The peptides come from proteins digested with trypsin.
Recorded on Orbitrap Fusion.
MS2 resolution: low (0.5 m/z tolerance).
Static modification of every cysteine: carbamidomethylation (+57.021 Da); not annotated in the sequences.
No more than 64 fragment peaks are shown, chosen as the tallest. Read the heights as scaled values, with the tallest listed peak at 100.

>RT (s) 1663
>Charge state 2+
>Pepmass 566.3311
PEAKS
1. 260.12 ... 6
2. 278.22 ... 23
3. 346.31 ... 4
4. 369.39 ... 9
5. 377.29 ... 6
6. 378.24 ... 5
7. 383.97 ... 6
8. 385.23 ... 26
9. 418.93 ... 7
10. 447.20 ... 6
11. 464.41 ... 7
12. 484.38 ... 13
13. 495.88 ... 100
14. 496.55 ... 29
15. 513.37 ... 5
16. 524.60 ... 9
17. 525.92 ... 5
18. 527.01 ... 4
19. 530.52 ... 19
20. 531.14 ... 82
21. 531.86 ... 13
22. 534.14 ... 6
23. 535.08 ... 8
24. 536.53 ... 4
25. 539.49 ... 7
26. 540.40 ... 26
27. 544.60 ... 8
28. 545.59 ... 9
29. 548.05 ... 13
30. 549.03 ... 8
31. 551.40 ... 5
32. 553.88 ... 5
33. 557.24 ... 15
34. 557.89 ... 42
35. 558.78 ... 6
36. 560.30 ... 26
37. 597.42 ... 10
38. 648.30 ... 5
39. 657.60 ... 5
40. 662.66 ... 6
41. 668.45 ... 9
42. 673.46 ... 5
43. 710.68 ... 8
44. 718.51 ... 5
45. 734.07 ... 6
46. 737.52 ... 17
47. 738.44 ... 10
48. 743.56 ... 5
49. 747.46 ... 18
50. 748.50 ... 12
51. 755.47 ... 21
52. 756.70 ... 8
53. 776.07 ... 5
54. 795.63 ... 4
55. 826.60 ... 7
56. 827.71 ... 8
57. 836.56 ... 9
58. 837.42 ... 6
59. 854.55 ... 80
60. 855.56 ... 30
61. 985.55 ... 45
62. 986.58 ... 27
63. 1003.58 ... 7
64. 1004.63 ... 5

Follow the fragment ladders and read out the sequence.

The neutral mass calculated from the precursor m/z 566.3311 and charge 2+ is 1130.648 Da.

Stepping through the y ions from the C-terminus, beginning from water plus a proton (19.018):
y2 278.22: +259.20 = possibly C(+57.02) + V, or K/Q + M
y3 377.29: +99.07 = V
y4 464.41: +87.12 = S
y ion 747.46: +283.05 = possibly P + W
The gap from the last y ion to the whole peptide (MH+) is 384.19, which corresponds to an open gap

Start at 1.007 (a proton) and follow the b series from the N-terminus:
b ion 385.23: +384.22 = an open gap
b ion 484.38: +99.15 = V
b ion 597.42: +113.04 = L/I
b ion 668.45: +71.03 = A
b ion 755.47: +87.02 = S
b ion 854.55: +99.08 = V
b ion 985.55: +131.00 = M
Interval from the last b ion to the full peptide (MH+ less H2O): 128.09 = K/Q

Putting the steps together: (384.22 Da)VLASVM(K/Q). This is not a full sequence. Each L may be isoleucine.

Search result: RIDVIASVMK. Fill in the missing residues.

384.22 = RID (calculated 384.212)
Its calculated mass is 1130.648 Da, and the precursor gives 1130.648.

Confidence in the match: 99%
Labelled peaks: b8 (854.55), b9 (985.55), b8 isotope (855.56), b9 isotope (986.58), b3 (385.23), y2 (278.22), b7 (755.47), y7 (747.46), b7-H2O (737.52), precursor-H2O 2+ (557.24), b4 (484.38), b5 (597.42), b8-H2O (836.56), b6 (668.45), y4 (464.41), y4-NH3 (447.20), y3 (377.29)